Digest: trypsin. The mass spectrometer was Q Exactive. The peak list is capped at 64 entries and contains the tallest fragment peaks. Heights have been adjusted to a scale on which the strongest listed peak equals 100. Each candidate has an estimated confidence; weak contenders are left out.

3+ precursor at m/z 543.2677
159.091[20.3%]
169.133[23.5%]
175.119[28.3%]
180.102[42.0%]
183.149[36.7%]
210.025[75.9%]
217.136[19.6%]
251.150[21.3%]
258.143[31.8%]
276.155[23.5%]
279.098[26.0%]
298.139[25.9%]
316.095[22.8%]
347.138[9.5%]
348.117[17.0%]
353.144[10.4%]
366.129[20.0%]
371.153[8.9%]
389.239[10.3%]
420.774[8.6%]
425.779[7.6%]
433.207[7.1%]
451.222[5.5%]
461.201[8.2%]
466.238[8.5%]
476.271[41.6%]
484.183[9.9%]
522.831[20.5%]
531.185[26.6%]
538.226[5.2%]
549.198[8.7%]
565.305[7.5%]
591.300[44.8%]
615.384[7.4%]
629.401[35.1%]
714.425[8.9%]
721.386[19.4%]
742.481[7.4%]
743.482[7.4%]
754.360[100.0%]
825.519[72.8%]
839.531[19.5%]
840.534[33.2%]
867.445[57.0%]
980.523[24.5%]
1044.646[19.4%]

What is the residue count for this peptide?
Peptide length = 14 residues.

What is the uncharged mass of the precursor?
That works out to 1626.781 Da: (m/z − 1.00728) × 3.

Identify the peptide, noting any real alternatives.
DSMQSVILYDSLEK, confident, 99%

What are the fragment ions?
276.155 y2
389.239 y3
476.271 y4
591.300 y5
754.360 y6
867.445 y7
980.523 y8
549.198 b5
258.143 y2-H2O
316.095 b3-H2O
531.185 b5-H2O
347.138 internal SMQ
348.117 internal YDS-H2O
366.129 internal YDS